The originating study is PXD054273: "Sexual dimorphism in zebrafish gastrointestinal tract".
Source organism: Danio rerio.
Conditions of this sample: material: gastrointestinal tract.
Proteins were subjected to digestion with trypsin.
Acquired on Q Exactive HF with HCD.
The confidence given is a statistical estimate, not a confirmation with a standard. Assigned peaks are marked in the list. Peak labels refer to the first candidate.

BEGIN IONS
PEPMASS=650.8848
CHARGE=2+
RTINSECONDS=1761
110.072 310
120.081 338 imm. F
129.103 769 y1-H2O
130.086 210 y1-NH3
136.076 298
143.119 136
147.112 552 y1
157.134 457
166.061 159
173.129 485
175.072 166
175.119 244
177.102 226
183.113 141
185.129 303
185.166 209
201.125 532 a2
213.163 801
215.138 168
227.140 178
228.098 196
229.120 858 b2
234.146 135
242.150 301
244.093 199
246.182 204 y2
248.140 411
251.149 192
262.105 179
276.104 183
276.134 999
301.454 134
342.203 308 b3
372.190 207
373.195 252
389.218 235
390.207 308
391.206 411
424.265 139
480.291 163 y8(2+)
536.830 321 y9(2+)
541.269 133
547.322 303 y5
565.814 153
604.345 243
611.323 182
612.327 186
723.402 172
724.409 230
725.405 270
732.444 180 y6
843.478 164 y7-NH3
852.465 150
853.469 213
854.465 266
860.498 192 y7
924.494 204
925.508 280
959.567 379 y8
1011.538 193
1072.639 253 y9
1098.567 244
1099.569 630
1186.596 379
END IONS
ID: VEIVQK(cam)PFGVK, 70%; or something else, 30%
Neutral mass: 1299.755 Da